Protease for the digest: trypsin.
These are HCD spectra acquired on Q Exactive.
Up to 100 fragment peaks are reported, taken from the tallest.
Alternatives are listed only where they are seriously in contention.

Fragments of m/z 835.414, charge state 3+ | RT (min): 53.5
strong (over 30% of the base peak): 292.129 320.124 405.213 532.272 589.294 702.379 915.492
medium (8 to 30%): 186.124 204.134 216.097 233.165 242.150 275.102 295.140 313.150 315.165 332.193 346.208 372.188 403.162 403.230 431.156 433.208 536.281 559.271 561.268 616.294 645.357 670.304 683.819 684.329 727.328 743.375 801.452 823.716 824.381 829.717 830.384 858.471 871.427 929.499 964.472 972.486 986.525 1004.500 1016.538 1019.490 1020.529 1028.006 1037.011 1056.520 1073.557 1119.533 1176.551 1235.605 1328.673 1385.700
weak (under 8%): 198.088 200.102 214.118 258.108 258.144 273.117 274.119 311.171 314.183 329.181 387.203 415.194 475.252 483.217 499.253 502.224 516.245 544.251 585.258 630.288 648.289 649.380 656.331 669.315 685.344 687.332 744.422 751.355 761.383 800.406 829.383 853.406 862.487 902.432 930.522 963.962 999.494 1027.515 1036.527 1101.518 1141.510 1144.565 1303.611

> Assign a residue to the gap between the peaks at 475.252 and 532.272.
The interval measures 57.020 and matches glycine (G), residue mass 57.021.

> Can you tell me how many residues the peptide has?
Residue count: 23.

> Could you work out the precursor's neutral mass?
2503.220 Da; that is (m/z − 1.00728) times 3.

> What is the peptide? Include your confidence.
N[+0.9840]GFIQSLKDDPSQSNNLLGEAQK - 0.98

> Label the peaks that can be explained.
{"internal-GEA": 258.108, "y2-NH3": 258.144, "a3": 292.129, "internal-PSQ-H2O": 295.140, "internal-PSQ": 313.150, "b3": 320.124, "y3-NH3": 329.181, "y3": 346.208, "a4": 405.213, "b4-H2O": 415.194, "b4": 433.208, "y4": 475.252, "y5": 532.272, "b5": 561.268, "b6-H2O": 630.288, "y6": 645.357, "b7-H2O": 743.375, "b7": 761.383, "y18^2": 972.486, "y9": 986.525, "b9": 1004.500, "y19-H2O^2": 1027.515, "y19-NH3^2": 1028.006, "y10": 1073.557, "b10-H2O": 1101.518, "b10": 1119.533, "b12": 1303.611, "y13": 1385.700}

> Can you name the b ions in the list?
b3, b4, b5, b7, b9, b10 and b12.